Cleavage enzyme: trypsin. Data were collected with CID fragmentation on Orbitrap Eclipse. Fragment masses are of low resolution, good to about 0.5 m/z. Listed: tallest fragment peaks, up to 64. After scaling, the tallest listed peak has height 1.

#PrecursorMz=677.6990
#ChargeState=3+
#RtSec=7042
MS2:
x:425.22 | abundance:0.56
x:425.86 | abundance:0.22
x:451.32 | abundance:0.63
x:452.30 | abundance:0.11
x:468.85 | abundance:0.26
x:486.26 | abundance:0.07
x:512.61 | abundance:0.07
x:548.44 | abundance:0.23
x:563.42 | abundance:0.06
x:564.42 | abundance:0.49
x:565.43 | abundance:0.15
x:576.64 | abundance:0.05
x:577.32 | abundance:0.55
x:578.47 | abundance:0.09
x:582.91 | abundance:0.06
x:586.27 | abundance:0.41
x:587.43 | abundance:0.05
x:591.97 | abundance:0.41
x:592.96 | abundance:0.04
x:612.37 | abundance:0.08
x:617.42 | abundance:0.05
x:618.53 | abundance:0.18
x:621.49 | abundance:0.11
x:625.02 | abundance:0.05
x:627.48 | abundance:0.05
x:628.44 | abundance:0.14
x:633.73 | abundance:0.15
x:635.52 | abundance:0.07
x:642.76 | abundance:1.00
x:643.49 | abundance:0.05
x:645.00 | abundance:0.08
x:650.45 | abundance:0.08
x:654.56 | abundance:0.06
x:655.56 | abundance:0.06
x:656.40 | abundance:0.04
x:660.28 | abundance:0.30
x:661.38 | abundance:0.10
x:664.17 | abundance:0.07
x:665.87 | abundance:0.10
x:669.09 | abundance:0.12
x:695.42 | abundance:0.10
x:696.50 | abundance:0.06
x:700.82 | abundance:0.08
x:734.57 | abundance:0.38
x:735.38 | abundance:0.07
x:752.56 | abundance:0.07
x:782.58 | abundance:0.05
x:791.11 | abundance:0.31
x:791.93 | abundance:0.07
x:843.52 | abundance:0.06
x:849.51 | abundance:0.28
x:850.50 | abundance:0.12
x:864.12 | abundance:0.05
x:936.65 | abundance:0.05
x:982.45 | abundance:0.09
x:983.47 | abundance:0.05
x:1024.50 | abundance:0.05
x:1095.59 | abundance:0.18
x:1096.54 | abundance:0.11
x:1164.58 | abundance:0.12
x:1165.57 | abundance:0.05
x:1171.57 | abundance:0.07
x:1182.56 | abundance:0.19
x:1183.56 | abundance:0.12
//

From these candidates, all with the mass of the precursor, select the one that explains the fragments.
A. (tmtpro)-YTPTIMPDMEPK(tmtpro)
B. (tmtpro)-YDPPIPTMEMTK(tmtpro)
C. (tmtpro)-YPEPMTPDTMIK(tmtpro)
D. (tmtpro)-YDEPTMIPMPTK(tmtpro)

(tmtpro)-YPEPMTPDTMIK(tmtpro) (C). Tally of matched b and y ions: 4 for A, 4 for B, 6 for C and 4 for D.

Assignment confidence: high
Interpreted peaks:
ion	m/z
y1	451.32
y2	564.42
b10++	734.57
b11++	791.11
b8++	618.53
b9++	669.09
y1 iso1	452.30
y3	695.42